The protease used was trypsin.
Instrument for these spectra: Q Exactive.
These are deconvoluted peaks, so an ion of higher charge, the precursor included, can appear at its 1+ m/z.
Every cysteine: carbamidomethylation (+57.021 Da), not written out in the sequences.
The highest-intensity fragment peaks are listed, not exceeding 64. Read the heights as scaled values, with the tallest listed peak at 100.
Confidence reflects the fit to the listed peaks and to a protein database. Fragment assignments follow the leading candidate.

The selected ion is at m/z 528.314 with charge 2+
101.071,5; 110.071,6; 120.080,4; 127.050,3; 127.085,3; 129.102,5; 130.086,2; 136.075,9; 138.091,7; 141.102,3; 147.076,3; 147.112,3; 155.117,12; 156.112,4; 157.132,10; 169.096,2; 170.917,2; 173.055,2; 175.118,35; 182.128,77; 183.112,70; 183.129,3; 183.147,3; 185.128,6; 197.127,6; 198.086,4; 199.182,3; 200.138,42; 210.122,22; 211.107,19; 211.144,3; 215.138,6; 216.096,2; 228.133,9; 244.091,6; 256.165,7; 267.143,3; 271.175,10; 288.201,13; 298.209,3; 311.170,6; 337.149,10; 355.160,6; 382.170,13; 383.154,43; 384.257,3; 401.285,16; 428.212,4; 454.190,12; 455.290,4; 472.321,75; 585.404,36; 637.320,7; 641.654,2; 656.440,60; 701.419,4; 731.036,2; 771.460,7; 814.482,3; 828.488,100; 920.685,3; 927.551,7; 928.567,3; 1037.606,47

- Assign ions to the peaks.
  y1 175.12; y2 288.20; y3 401.29; y4 472.32; y5 585.40; y6 656.44; y7 771.46; y8 828.49; y9 927.55; b2 228.13; y2-NH3 271.18; y3-NH3 384.26; y4-NH3 455.29; b2-H2O 210.12; b2-NH3 211.11; b3-H2O 267.14; b4-H2O 382.17; b4-NH3 383.15; b5-NH3 454.19; b7-H2O 637.32; a1 101.07; a2 200.14; int AI-CO 157.13; int GD 173.06; int AI 185.13; int GDA 244.09; int AIA 256.17; int IAI 298.21

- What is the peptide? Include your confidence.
  QVGDAIAILR
Confidence in the match: 99%

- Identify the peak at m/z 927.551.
  For m/z 927.551, the assignment is y9: the last 9 residues (VGDAIAILR), charge 1+.

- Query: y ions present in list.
  y1, y2, y3, y4, y5, y6, y7, y8 and y9.